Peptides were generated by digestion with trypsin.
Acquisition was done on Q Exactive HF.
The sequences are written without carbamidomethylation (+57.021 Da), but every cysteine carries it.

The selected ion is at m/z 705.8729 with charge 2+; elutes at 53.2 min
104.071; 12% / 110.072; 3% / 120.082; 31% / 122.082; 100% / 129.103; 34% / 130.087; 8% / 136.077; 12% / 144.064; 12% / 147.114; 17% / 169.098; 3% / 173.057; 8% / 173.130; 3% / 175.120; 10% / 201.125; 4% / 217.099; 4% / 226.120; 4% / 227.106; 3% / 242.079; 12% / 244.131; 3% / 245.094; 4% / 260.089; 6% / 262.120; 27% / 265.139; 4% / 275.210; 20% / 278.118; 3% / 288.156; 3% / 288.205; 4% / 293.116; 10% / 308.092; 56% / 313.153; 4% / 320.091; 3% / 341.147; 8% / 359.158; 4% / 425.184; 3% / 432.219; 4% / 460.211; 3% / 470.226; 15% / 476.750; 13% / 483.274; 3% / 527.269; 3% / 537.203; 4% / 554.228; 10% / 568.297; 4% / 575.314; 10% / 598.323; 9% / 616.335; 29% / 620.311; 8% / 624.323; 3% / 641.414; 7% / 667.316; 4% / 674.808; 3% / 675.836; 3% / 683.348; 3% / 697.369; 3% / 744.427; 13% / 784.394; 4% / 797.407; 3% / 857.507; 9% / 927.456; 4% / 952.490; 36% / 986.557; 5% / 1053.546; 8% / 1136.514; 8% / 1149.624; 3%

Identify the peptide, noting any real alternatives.
1) FNYEIKPEDKK, secure, 99%

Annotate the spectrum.
147.11 y1
275.21 y2
616.34 y5
744.43 y6
857.51 y7
986.56 y8
1149.62 y9
575.31 y9 2+
262.12 b2
425.18 b3
554.23 b4
667.32 b5
129.10 y1-H2O
130.09 y1-NH3
598.32 y5-H2O
245.09 b2-NH3
537.20 b4-NH3
470.23 int(KPED)
120.08 F immonium
136.08 Y immonium

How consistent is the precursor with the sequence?
The deviation from the calculated m/z of 705.8668 is +8.6 ppm.

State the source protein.
Putative vitellogenin-2 (A0A4D5RGL4, Ixodes scapularis), residues 492 to 502 (shared; other genes: 2).

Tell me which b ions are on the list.
b2, b3, b4 and b5.

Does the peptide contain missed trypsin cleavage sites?
1, C-terminal to K10.